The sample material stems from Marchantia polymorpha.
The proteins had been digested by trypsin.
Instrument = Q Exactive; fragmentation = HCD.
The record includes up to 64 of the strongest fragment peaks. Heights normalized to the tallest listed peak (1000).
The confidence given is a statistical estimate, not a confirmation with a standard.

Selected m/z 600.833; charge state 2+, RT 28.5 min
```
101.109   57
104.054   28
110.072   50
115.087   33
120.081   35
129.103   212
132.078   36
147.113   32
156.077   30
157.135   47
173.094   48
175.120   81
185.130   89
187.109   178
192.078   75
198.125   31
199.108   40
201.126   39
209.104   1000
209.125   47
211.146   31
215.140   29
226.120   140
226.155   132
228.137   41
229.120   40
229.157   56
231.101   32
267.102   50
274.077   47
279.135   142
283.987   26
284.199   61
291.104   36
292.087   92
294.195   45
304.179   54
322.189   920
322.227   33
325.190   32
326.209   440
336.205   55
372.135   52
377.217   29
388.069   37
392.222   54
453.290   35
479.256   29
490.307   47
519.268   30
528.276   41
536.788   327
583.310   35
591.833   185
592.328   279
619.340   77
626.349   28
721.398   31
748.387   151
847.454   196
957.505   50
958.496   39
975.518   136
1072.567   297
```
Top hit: KPQVEELTTR
Match probability: 0.99
Mods: none
Monoisotopic mass: 1199.6510 Da
Explained intensity: 34%
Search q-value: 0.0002
Neutral mass: 1199.651 Da
Stretches of unproven order: none
Labelled peaks:
m/z 101.109: a1
m/z 175.120: y1
m/z 209.125: b2-NH3
m/z 226.155: b2
m/z 325.190: int. PQV
m/z 336.205: b3-H2O
m/z 377.217: y3
m/z 453.290: b4
m/z 479.256: y8-H2O(2+)
m/z 490.307: y4
m/z 528.276: y9-NH3(2+)
m/z 536.788: y9(2+)
m/z 591.833: prec-H2O(2+)
m/z 592.328: prec-NH3(2+)
m/z 619.340: y5
m/z 748.387: y6
m/z 847.454: y7
m/z 957.505: y8-H2O
m/z 958.496: y8-NH3
m/z 975.518: y8
m/z 1072.567: y9